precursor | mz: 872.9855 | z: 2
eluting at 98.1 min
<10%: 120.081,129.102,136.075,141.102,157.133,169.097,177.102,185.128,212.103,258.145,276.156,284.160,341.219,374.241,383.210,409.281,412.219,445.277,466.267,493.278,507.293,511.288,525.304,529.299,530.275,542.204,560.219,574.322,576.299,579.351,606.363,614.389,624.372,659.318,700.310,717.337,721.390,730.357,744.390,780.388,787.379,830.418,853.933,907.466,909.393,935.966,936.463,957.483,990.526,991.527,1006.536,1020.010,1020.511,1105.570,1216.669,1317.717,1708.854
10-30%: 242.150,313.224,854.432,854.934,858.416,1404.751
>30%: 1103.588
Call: LAGVSTIPVWFEAGAVK - almost certain
Calculated mass: 1743.9560 Da; Error: +0.3 ppm; Intensity explained: 59%; Backbone bonds with an ion: 12 of 16; Protein match: Chlorophyll a-b binding protein, chloroplastic (KIW84_051475, A0A9D5AG01); Protein positions: 122-138; Taxon: Pisum sativum
Labelled peaks: {"y4": 374.241, "y5": 445.277, "y6": 574.322, "y7": 721.390, "y8": 907.466, "y9": 1006.536, "y10": 1103.588, "y11": 1216.669, "y12": 1317.717, "y13": 1404.751, "b2": 185.128, "b3": 242.150, "b4": 341.219, "b6": 529.299, "y1-18": 129.102, "b6-18": 511.288, "b7-18": 624.372, "a2": 157.133, "a4": 313.224, "internal-PVW": 383.210, "internal-PVWF": 530.275, "internal-PVWFE": 659.318, "internal-PVWFEA": 730.357, "F immonium": 120.081}

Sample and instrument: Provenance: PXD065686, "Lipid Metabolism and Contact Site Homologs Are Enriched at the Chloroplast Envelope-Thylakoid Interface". Derived from Lathyrus oleraceus. The sample: material: chloroplast membrane fraction; extract: sucrose gradient membrane fraction, in-gel tryptic digest. Proteins were subjected to digestion with trypsin. Acquisition was done on Orbitrap Eclipse.